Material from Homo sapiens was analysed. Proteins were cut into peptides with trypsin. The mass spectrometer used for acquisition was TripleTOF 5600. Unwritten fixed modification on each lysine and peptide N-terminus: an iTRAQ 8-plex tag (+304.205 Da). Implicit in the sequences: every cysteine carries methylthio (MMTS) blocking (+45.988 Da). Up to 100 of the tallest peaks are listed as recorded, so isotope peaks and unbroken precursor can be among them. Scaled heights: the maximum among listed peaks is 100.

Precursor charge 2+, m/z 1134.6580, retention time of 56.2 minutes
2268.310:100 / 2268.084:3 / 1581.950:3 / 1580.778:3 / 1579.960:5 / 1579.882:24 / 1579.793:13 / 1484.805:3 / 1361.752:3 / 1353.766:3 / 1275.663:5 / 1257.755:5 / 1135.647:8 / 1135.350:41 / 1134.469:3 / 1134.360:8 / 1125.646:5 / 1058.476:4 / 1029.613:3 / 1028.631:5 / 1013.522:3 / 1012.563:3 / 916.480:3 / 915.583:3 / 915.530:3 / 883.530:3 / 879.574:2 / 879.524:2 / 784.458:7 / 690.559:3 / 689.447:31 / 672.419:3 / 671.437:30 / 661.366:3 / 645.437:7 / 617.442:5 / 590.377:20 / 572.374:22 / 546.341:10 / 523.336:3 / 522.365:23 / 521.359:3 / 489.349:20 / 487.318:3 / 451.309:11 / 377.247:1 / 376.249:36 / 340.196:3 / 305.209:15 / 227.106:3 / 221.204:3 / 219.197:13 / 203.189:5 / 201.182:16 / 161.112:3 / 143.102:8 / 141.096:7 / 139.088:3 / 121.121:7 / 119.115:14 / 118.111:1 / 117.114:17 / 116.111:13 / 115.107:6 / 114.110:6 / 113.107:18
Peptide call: ALTVPELTQQVFDAK - almost certain
PTMs: only the fixed ones | Elemental formula: C89[13C]14H170N24[15N]2O30 | Precursor error: +1.2 ppm | Backbone bonds with an ion: 10 of 14 | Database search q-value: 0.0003 | Source protein: Tubulin beta chain (TUBB, P07437) | Position in protein: 283-297 | Species: Homo sapiens | Measured neutral mass: 2267.301 Da | Residues the ladder does not order: L2-T3, P5-E6, T8-Q9, F12-D13
Fragment ions: y1 (451.309), y2 (522.365), y4 (784.458), y5 (883.530), y9 (1353.766), y11 (1579.882), b1 (376.249), b3 (590.377), b4 (689.447), b6 (915.530), b7 (1028.631), b9 (1257.755), b3-H2O (572.374), b4-H2O (671.437), parent-H2O^2 (1125.646), parent (2268.310), tag reporter (113.107), tag reporter (114.110), tag reporter (115.107), tag reporter (116.111), tag reporter (117.114), tag reporter (118.111), tag reporter (119.115), tag reporter (121.121)